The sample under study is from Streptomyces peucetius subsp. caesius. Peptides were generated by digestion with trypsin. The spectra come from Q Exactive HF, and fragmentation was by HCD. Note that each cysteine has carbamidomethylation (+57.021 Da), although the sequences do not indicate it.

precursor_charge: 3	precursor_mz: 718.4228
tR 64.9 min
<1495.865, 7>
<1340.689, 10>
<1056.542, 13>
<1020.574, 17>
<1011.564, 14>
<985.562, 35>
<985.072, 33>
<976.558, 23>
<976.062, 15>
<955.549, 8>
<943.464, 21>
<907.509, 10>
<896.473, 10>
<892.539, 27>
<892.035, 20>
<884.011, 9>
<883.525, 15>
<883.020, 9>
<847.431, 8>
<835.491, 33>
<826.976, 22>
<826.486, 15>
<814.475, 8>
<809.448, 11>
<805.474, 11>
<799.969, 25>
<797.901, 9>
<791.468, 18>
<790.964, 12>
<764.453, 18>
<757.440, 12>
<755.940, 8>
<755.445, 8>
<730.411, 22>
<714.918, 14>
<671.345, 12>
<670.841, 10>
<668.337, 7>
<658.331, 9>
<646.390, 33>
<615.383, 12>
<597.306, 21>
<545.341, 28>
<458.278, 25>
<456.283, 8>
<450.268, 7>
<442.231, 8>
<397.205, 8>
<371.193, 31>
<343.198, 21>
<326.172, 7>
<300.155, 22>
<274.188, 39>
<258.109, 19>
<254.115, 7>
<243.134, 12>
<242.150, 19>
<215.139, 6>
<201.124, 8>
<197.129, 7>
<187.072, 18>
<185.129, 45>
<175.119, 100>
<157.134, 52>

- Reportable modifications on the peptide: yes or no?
  Modifications to report: none.

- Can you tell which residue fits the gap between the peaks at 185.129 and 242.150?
  The two peaks differ by 57.021; this matches glycine (G), residue mass 57.021.

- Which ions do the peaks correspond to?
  {"y1": 175.119, "y7++": 458.278, "y12++": 714.918, "y13++": 764.453, "y14++": 799.969, "y15++": 835.491, "y16++": 892.035, "y18++": 985.072, "y19++": 1020.574, "b2": 185.129, "b3": 242.150, "b4": 371.193, "y13-H2O++": 755.445, "y13-NH3++": 755.940, "y14-H2O++": 790.964, "y15-H2O++": 826.486, "y15-NH3++": 826.976, "y16-H2O++": 883.020, "y16-NH3++": 883.525, "y18-H2O++": 976.062, "y18-NH3++": 976.558, "a2": 157.134, "a4": 343.198, "int(GE)": 187.072, "int(VT)": 201.124, "int(EL-CO)": 215.139, "int(EL)": 243.134, "int(AGE)": 258.109, "int(GEL)": 300.155, "y14-H2O++ isotope": 791.468, "y16++ isotope": 892.539}

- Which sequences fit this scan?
  #1 LAGELAAVTALLDREVSLRR (confident, 99%)

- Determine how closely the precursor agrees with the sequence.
  Calculation gives m/z 718.4182, hence an error of +6.4 ppm.

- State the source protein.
  ATP synthase subunit delta (atpH, A0ABY6IBP6), residues 30 to 49.

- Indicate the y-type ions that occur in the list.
  y1, y7, y12, y13, y14, y15, y16, y18 and y19.

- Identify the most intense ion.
  m/z 175.119 is assigned as y1, that is, the last residue (R), charge 1+.